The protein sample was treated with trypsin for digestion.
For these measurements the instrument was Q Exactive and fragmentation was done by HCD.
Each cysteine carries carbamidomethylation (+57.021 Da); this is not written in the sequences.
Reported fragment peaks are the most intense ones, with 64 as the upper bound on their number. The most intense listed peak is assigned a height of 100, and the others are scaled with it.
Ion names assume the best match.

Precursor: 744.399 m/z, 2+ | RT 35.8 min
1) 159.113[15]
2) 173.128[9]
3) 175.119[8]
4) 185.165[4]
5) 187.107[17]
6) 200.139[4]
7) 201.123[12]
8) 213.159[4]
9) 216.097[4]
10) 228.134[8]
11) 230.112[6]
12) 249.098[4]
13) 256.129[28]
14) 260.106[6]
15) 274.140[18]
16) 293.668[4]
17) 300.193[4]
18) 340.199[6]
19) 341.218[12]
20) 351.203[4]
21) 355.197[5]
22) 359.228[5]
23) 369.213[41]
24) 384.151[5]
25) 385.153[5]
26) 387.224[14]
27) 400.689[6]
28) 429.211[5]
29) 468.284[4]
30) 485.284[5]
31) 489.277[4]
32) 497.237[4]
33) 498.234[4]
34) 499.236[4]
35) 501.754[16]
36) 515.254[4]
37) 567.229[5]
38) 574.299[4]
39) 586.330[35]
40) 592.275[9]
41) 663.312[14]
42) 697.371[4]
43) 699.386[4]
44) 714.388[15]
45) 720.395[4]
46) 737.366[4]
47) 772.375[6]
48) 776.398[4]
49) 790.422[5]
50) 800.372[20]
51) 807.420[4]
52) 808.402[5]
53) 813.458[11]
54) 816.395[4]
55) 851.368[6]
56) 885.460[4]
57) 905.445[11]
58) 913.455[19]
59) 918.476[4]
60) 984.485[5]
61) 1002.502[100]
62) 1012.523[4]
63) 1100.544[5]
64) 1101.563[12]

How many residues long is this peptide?
A total of 14 residues.

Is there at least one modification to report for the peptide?
None.

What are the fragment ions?
y3 at 340.199 | y5 at 574.299 | y6 at 737.366 | y7 at 808.402 | y8 at 905.445 | y9 at 1002.502 | y9^2 at 501.754 | y10 at 1101.563 | b2 at 187.107 | b3 at 274.140 | b4 at 387.224 | b3-H2O at 256.129 | b4-H2O at 369.213 | b5-H2O at 468.284 | a2 at 159.113 | a4 at 359.228 | internal SI-CO at 173.128 | internal IV-CO at 185.165 | internal SI at 201.123 | internal IV at 213.159 | internal VSI at 300.193 | internal PPAY at 429.211 | internal PPAYY at 592.275 | internal PPAYYA at 663.312

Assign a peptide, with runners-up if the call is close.
1. SVSIVPPAYYAHLA (secure, 99%)

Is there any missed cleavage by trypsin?
No missed sites.

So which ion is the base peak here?
It is y9 at m/z 1002.502: the last 9 residues (PPAYYAHLA), charge 1+.

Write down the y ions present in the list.
y3, y5, y6, y7, y8, y9 and y10.

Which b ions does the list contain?
b2, b3 and b4.